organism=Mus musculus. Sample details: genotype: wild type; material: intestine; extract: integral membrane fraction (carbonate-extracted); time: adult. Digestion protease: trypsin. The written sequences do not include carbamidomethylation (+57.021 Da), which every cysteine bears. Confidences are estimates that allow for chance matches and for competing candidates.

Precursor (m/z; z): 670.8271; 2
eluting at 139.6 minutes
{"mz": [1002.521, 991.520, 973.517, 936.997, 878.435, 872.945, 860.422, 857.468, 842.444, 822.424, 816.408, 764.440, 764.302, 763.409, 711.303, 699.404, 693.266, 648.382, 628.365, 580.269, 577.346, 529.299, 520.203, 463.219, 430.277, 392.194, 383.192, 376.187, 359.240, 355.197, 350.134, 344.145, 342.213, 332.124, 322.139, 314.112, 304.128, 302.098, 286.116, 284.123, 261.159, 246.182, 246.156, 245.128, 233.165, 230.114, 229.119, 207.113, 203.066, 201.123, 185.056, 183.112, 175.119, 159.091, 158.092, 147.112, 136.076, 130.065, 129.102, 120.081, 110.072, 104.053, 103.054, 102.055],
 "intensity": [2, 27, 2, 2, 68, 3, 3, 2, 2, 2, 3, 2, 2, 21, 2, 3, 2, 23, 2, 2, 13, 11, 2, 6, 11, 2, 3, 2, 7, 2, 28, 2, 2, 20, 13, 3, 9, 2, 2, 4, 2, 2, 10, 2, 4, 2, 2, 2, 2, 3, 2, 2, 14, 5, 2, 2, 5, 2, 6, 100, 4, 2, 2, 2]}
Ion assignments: y1 (175.119), y2 (246.156), y3 (359.240), y4 (430.277), y5 (577.346), y6 (648.382), y7 (763.409), y8 (878.435), y9 (991.520), b2 (203.066), b3 (350.134), b4 (463.219), b6 (693.266), b7 (764.302), y1-NH3 (158.092), y3-NH3 (342.213), y8-H2O (860.422), y9-H2O (973.517), b2-H2O (185.056), b3-H2O (332.124), a3 (322.139), int. ID-CO (201.123), int. ID (229.119), int. FI-CO (233.165), int. FI (261.159), int. DDA (302.098), int. IDD (344.145), int. FID (376.187), immonium F (120.081)
Proposed sequence: [Formyl]-SSFIDDAFALAR (tentative, 55%) / S[Formyl]SFIDDAFALAR (speculative, 15%) / SS[Formyl]FIDDAFALAR (speculative, 15%)
The doubt is over which residue is modified.
Observed mass: 1339.640 Da